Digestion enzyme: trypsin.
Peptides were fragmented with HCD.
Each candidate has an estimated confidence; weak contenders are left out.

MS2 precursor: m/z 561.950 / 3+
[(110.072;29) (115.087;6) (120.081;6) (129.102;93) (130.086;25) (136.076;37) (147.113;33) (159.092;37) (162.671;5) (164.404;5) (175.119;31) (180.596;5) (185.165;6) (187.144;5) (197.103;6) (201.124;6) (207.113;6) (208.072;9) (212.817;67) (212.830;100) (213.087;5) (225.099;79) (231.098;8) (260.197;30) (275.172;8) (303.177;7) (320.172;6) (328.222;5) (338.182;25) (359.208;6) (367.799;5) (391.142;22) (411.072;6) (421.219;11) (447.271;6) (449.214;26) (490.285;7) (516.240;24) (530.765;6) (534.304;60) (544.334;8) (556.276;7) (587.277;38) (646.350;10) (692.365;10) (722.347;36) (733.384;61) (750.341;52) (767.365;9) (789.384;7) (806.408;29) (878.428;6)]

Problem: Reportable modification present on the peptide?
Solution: The answer is no.

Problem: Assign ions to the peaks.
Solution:
m/z 129.102: y1-H2O
m/z 130.086: y1-NH3
m/z 136.076: immonium Y
m/z 147.113: y1
m/z 260.197: y2
m/z 490.285: y4
m/z 516.240: b4
m/z 556.276: precursor-NH3+++
m/z 587.277: b5
m/z 692.365: y6
m/z 722.347: a6
m/z 750.341: b6
m/z 789.384: y7-NH3
m/z 806.408: y7
m/z 878.428: b7

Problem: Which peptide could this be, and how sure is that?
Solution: RTEEAYKNAMTELK
Estimated probability: 99%

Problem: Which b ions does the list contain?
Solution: b4, b5, b6 and b7.

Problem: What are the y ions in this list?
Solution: y1, y2, y4, y6 and y7.

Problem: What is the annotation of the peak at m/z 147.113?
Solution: m/z 147.113 is labelled y1, which refers to the last residue (K), charge 1+.